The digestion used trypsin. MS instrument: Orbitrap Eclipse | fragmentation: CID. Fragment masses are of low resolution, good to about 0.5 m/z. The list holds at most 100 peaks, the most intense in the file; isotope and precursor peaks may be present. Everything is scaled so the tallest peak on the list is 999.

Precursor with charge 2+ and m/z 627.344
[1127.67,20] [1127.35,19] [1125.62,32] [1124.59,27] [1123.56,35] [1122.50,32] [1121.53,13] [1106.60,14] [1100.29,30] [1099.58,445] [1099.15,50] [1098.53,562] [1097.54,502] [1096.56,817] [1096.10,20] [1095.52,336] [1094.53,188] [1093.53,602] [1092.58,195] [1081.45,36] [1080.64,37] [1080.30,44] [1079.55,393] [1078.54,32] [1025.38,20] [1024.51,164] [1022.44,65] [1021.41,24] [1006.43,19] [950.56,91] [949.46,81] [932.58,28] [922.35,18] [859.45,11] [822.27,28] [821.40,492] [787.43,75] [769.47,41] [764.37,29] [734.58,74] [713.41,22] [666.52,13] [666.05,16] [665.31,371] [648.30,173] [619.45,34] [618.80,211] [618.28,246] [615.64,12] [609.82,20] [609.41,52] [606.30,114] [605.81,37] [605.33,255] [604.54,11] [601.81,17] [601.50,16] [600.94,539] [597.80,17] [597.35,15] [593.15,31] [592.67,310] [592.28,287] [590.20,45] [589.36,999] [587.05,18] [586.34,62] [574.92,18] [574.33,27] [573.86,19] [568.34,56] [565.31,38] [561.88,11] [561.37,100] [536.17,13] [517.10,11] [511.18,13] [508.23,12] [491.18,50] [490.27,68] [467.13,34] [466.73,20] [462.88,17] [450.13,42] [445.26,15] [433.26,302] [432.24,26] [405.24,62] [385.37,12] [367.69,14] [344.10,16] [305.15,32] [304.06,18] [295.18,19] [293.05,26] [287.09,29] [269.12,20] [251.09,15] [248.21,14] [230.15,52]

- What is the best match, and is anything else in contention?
  [+304.2071]-QGVPTYER
Assignment confidence: very strong

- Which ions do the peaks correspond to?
  467.13 = y3 | 568.34 = y4 | 665.31 = y5 | 764.37 = y6 | 821.40 = y7 | 433.26 = b1 | 490.27 = b2 | 589.36 = b3 | 787.43 = b5 | 950.56 = b6 | 1079.55 = b7 | 287.09 = y2-NH3 | 450.13 = y3-NH3 | 648.30 = y5-NH3 | 769.47 = b5-H2O | 932.58 = b6-H2O | 405.24 = a1 | 561.37 = a3 | 618.28 = p-H2O++ | 590.20 = b3 M+1 | 822.27 = y7 M+1

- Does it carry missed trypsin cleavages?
  Zero.